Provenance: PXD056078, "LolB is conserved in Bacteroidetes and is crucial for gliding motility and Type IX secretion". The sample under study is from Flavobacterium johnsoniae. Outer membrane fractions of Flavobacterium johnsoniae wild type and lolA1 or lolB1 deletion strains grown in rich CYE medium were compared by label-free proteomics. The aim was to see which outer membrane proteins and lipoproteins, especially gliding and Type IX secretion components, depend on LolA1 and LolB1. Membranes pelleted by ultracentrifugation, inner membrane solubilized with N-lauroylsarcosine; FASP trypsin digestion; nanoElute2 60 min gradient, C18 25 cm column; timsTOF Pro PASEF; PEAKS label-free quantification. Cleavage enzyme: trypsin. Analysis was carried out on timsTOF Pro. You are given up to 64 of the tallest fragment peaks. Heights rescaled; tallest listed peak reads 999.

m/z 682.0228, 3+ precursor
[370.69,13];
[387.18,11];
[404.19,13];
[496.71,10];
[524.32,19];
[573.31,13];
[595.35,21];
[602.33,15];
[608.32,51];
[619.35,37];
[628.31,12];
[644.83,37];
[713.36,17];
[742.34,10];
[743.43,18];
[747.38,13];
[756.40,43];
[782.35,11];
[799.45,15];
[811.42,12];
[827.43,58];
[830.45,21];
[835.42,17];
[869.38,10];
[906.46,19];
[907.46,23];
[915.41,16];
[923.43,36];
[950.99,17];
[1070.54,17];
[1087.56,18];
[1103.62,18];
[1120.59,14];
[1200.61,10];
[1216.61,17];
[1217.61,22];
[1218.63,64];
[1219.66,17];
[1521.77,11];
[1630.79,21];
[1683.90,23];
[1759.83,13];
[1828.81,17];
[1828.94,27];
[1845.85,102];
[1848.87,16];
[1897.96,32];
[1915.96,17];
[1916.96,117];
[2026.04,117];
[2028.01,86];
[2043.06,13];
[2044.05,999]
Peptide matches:
- KDYLVHAPYQSFAYLTK, 0.99
Mods: none
Formula: C98H142N22O26
Intensity explained: 61%
Organism: Flavobacterium johnsoniae
Neutral mass: 2043.047 Da
Residues the ladder does not order: D2-V5, S11-F12, Y14-T16
Peak assignments: 524.32 is y4, 595.35 is y5, 1120.59 is y9, 1217.61 is y10, 644.83 is y11++, 713.36 is y12++, 1915.96 is y16, 619.35 is b5, 756.40 is b6, 827.43 is b7, 1087.56 is b9, 608.32 is b10++, 1897.96 is b16, 811.42 is y7-H2O, 1200.61 is y10-NH3, 907.46 is b8-NH3, 1070.54 is b9-NH3, 799.45 is a7, 2044.05 is precursor